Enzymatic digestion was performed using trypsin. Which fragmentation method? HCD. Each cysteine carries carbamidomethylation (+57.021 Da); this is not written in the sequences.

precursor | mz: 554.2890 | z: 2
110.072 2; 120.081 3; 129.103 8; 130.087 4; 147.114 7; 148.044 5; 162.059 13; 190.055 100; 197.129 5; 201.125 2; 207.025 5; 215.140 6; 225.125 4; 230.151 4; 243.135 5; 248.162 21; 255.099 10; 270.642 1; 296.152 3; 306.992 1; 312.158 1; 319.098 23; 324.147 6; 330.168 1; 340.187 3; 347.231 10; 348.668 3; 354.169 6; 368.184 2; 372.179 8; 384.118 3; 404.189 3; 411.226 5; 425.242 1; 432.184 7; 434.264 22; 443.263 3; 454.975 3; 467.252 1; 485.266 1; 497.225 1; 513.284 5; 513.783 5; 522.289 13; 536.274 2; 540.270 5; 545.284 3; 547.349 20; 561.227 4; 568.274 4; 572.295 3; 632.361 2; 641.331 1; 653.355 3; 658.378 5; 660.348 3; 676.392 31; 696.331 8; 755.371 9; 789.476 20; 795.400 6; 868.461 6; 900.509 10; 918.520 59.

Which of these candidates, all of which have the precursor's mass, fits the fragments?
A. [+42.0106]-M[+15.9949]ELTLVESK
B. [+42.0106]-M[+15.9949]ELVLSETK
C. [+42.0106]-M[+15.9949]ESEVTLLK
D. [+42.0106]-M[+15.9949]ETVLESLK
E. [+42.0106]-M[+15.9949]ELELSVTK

Candidate E. Matched b and y ion counts: 7 for A, 8 for B, 5 for C, 6 for D and 12 for E.

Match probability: 0.99
Marked peaks:
147.11 → y1+
248.16 → y2+
347.23 → y3+
434.26 → y4+
547.35 → y5+
676.39 → y6+
789.48 → y7+
918.52 → y8+
190.06 → b1+
319.10 → b2+
432.18 → b3+
561.23 → b4+
129.10 → y1-H2O+
130.09 → y1-NH3+
230.15 → y2-H2O+
658.38 → y6-H2O+
900.51 → y8-H2O+
255.10 → b2-CH4SO+
368.18 → b3-CH4SO+
497.23 → b4-CH4SO+
162.06 → a1+
404.19 → a3+
522.29 → precursor-CH4SO++
545.28 → precursor-H2O++
201.13 → int(LS)
215.14 → int(EL-CO)
225.13 → int(EL-H2O)
243.14 → int(EL)
312.16 → int(ELS-H2O)
330.17 → int(ELS)
354.17 → int(ELE-H2O)
372.18 → int(ELE)
485.27 → int(ELEL)